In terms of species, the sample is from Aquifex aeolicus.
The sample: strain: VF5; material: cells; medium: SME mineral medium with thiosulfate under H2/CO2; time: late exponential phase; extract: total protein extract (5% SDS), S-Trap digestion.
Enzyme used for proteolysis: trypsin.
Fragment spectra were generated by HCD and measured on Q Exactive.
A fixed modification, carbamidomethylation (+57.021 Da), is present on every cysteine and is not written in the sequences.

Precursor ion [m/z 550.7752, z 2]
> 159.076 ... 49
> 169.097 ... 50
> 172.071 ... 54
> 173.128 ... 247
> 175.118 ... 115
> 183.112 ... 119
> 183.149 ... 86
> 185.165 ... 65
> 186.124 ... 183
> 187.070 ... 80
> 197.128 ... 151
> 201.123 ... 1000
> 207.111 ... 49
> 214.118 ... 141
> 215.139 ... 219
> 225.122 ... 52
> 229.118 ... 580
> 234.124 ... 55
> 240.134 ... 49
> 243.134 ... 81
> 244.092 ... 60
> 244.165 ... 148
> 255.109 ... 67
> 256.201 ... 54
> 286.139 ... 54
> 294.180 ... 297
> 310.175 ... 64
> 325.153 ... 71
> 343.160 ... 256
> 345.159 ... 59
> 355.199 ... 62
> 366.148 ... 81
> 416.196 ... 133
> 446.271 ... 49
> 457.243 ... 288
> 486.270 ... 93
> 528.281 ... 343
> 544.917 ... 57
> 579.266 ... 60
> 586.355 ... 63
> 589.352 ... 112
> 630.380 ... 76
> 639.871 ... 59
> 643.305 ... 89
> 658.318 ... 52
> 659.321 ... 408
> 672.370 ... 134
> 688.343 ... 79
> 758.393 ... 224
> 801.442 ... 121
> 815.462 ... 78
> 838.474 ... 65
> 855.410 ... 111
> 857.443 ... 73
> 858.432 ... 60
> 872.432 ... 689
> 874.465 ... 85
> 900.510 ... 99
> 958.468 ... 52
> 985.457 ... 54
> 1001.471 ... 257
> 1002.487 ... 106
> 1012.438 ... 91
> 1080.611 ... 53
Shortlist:
* VENVMAYFK - 99%
Modified residues: none
Molecular formula: C51H77N11O14S
Theoretical neutral mass: 1099.5372 Da
Precursor error: -1.2 ppm
Matched intensity: 58%
Cleavages seen: 7 of 8
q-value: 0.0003
Protein: Glutamate synthase [NADPH] large chain (gltB, O67512)
Protein's organism: Aquifex aeolicus
Peak assignments: 294.180 [y2]; 457.243 [y3]; 528.281 [y4]; 659.321 [y5]; 758.393 [y6]; 872.432 [y7]; 1001.471 [y8]; 229.118 [b2]; 343.160 [b3]; 855.410 [y7-NH3]; 325.153 [b3-H2O]; 201.123 [a2]; 186.124 [internal-NV-CO]; 214.118 [internal-NV]; 244.092 [internal-EN]; 345.159 [internal-NVM]; 366.148 [internal-MAY]; 416.196 [internal-NVMA]